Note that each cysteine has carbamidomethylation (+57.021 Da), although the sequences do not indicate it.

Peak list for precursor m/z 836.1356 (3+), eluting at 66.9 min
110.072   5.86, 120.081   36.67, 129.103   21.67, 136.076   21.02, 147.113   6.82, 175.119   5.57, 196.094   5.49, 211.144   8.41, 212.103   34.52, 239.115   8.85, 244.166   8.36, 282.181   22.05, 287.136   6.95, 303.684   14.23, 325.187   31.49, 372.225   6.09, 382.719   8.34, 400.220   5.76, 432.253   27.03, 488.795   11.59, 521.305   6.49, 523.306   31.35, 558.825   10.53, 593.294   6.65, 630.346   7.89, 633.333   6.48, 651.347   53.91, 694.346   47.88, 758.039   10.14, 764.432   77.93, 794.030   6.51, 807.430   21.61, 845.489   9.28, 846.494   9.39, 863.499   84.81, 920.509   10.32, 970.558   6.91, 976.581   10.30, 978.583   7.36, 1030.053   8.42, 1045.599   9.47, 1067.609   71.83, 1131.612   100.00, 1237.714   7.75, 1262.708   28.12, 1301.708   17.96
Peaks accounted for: 110.07 is H immonium | 129.10 is y1-H2O | 147.11 is y1 | 211.14 is internal IP | 212.10 is internal PN | 239.12 is b2 | 287.14 is internal SAAG | 325.19 is internal IPN | 382.72 is b7 2+ | 432.25 is b8 2+ | 488.80 is b9 2+ | 523.31 is b10-H2O 2+ | 558.83 is b11-H2O 2+ | 593.29 is y5 | 630.35 is y6-CH4SO | 633.33 is b6-H2O | 651.35 is b6 | 694.35 is y6 | 764.43 is b7 | 807.43 is y7 | 845.49 is b8-H2O | 846.49 is b8-H2O isotope | 863.50 is b8 | 920.51 is y8 | 970.56 is y9-CH4SO | 976.58 is b9 | 1045.60 is b10-H2O | 1067.61 is y10-CH4SO | 1131.61 is y10 | 1237.71 is y12-CH4SO | 1262.71 is b13 | 1301.71 is y12
Candidates, best first:
  HTILADIVISAAGIPNLITADM[Oxidation]IK: 99%
Formula: C112H192N28O34S
Theoretical neutral mass: 2505.3876 Da
Error: -1.1 ppm
Matched intensity: 83%
Bond coverage: 13 of 23
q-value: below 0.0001
Protein match: Bifunctional methylenetetrahydrofolate dehydrogenase/cyclohydrolase, mitochondrial (MTHFD2, P13995)
Precursor neutral mass: 2505.385 Da

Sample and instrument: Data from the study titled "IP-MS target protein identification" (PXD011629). Recorded for this sample: material: SDS-PAGE gel band of immunoprecipitate; treatment: immunoprecipitation with monoclonal antibody; extract: antibody pull-down, in-gel digest. Digested with trypsin. Fragmentation method: HCD.